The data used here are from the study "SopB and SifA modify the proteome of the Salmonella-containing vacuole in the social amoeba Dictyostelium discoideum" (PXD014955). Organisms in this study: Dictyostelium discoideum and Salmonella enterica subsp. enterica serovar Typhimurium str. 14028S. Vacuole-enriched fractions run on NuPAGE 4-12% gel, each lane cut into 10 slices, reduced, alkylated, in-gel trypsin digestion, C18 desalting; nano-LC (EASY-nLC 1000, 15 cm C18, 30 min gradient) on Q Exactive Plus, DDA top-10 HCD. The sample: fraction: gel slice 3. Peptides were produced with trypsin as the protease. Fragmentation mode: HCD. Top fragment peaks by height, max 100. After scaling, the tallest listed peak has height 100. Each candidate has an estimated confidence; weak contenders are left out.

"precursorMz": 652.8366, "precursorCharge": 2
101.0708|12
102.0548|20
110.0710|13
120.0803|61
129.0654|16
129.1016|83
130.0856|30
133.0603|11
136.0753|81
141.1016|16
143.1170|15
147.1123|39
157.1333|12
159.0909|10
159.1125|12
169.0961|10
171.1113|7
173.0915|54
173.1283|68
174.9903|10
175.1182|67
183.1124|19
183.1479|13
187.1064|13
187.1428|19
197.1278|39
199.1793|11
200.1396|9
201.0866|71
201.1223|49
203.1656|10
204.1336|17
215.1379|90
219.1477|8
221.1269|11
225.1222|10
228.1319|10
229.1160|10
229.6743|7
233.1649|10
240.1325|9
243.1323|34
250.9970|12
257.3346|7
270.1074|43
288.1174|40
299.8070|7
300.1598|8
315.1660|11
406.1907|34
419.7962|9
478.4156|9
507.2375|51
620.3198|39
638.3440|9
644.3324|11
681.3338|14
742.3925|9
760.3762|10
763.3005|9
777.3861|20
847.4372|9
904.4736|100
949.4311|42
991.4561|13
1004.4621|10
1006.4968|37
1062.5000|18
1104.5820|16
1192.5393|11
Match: AESIGNLITSDGK
Reliability: 0.99
Elemental formula: C54H93N15O22
Calculated monoisotopic mass: 1303.6620 Da
Matched intensity: 38%
From protein: Coatomer subunit alpha (copa, Q55FR9)
Organism: Dictyostelium discoideum
Order taken from the database: A1-E2, N6-L7, S10-D11
Fragment matches:
904.4736	y9
129.1016	y1-H2O
201.0866	b2
173.0915	a2
507.2375	y5
270.1074	b3-H2O
288.1174	b3
147.1123	y1
620.3198	y6
406.1907	y4
130.0856	y1-NH3
102.0548	immonium E
204.1336	y2
1104.5820	y11
187.1064	y2-NH3
847.4372	y8